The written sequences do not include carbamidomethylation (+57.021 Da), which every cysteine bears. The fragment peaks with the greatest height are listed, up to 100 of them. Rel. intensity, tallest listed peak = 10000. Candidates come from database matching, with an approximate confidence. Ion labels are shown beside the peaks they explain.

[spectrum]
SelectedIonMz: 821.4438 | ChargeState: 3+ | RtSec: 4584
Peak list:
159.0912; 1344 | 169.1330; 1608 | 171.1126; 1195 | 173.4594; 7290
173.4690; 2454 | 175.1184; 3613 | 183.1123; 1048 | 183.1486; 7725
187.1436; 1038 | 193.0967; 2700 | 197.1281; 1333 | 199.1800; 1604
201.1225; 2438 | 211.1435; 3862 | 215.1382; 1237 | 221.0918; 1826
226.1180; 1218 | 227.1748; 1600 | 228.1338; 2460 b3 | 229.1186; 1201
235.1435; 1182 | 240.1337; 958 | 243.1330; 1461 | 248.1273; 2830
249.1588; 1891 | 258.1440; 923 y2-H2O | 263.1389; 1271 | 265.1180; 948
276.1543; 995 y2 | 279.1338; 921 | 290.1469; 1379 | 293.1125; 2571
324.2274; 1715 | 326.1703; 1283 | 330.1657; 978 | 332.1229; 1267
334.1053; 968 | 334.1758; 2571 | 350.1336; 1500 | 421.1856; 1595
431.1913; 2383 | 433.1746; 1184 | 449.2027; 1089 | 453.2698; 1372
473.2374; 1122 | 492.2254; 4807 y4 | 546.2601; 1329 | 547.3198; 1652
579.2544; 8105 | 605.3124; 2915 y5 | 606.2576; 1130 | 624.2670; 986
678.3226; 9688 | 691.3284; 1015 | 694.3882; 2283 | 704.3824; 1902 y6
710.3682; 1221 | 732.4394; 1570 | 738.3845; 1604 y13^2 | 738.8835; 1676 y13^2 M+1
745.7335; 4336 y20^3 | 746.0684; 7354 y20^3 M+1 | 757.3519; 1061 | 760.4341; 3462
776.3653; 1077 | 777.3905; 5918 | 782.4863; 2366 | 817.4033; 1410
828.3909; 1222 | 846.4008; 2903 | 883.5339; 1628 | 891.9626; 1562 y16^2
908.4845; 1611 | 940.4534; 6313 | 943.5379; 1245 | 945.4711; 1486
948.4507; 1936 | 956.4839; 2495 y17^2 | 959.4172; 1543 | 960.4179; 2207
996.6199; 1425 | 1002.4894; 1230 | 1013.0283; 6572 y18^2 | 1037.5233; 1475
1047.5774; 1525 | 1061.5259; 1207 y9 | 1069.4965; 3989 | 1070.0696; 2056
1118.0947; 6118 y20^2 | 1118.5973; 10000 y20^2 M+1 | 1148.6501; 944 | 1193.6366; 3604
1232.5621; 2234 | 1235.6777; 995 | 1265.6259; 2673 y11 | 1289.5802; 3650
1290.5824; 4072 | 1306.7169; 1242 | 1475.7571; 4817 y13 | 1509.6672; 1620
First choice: AGVPILELGHPLGFDEIVLSEEK
Confidence in the match: very strong
Elemental formula: C113H180N26O35
Calculated mass: 2461.3104 Da
Error: -0.4 ppm
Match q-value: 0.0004

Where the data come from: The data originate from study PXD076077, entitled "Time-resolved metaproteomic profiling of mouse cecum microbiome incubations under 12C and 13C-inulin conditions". The protease used was trypsin. Precursors were fragmented using HCD; instrument: Orbitrap Fusion.